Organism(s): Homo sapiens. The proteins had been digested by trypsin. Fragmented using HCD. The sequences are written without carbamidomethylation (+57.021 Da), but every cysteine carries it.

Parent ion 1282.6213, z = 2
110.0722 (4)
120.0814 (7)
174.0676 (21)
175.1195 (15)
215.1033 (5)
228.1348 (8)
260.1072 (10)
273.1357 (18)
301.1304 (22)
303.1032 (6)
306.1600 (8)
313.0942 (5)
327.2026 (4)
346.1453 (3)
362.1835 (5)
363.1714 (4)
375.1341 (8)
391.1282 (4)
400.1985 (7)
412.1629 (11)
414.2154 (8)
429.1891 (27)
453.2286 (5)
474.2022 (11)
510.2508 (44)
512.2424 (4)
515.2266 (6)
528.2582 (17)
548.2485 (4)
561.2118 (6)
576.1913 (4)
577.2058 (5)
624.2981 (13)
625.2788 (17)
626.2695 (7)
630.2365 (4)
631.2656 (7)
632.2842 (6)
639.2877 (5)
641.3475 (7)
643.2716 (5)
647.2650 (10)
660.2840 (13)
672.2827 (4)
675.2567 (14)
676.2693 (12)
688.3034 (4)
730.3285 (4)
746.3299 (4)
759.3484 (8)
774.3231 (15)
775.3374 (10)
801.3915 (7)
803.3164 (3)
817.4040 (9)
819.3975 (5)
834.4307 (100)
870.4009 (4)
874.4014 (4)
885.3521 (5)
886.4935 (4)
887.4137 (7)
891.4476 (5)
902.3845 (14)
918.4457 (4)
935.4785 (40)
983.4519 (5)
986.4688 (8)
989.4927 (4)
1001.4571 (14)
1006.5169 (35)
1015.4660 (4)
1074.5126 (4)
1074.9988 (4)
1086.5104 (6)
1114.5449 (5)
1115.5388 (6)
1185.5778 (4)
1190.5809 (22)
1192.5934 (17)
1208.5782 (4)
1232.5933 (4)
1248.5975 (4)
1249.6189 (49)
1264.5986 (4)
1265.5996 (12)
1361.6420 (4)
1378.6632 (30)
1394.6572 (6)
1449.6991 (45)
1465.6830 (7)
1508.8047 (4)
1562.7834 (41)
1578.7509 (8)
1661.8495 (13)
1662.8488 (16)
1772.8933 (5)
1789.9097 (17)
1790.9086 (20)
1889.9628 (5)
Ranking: {"VDM[Oxidation]QWVQVLAEGWATPLNGFMR": "70%", "VDMQW[Oxidation]VQVLAEGWATPLNGFMR": "20%"}
Positional isomers that this scan does not fully resolve.
From protein: Bifunctional 3'-phosphoadenosine 5'-phosphosulfate synthase 1 (PAPSS1, O43252); Position in protein: 262-283; Species: Homo sapiens; Precursor neutral mass: 2563.228 Da
Annotated peaks, assuming the first: y1 (175.1195) | y2 (306.1600) | y3 (453.2286) | y4 (510.2508) | y5 (624.2981) | y7 (834.4307) | y8 (935.4785) | y9 (1006.5169) | y10 (1192.5934) | y11 (1249.6189) | y12 (1378.6632) | y13 (1449.6991) | y14 (1562.7834) | y15 (1661.8495) | y16 (1789.9097) | b2 (215.1033) | y7-NH3 (817.4040) | y8-NH3 (918.4457) | y9-NH3 (989.4927) | y11-NH3 (1232.5933) | y12-NH3 (1361.6420) | y16-NH3 (1772.8933) | internal VQ (228.1348) | internal VQV (327.2026) | internal DM[Oxidation]Q (391.1282) | internal QWV (414.2154) | internal DM[Oxidation]QW (577.2058) | immonium F (120.0814) | y15 iso1 (1662.8488) | y16 iso1 (1790.9086)